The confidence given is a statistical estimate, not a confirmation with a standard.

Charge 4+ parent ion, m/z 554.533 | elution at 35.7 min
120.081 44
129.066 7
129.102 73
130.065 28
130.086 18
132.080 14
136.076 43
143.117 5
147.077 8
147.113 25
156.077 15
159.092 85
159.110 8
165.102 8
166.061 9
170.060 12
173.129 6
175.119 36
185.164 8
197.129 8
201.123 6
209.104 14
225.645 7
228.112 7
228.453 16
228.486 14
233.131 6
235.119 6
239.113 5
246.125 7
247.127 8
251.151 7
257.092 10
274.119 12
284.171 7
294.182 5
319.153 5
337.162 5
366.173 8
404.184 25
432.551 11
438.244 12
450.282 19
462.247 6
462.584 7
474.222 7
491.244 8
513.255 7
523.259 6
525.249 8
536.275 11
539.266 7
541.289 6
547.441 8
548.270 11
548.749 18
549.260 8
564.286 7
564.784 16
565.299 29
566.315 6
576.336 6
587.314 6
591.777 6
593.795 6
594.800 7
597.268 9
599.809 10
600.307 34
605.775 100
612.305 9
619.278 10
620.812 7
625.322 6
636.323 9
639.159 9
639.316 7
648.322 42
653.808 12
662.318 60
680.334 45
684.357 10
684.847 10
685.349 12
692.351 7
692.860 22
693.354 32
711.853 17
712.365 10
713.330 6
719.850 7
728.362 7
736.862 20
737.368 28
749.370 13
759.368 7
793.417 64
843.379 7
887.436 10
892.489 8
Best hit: HAQHHDRVDNLVLDDFKR [confident, 99%]
Modified residues: none; Molecular formula: C95H147N33O29; Protein: Zinc finger protein castor homolog 1 (CASZ1, Q86V15); Protein's organism: Homo sapiens
Fragment assignments: imm F (120.08), y1 (175.12), b2 (209.10), y3++ (225.65), b3-H2O (319.15), b3 (337.16), b9+++ (366.17), b10+++ (404.18), y3 (450.28), b4 (474.22), b8++ (491.24), b9++ (548.75), b10-NH3++ (597.27), b10++ (605.78), b11-NH3++ (653.81), b11++ (662.32), y5 (680.33), y17+++ (693.35), b12++ (711.85), y6 (793.42), y7 (892.49)

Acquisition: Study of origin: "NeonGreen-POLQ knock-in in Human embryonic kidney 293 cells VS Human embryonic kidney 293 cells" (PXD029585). organism=Homo sapiens. The sample: strain: HEK-293T; material: nuclear extract; extract: mNeonGreen-Trap immunoprecipitation. Proteolytic enzyme: trypsin. Instrument: Orbitrap Exploris 480 (fragmentation by HCD).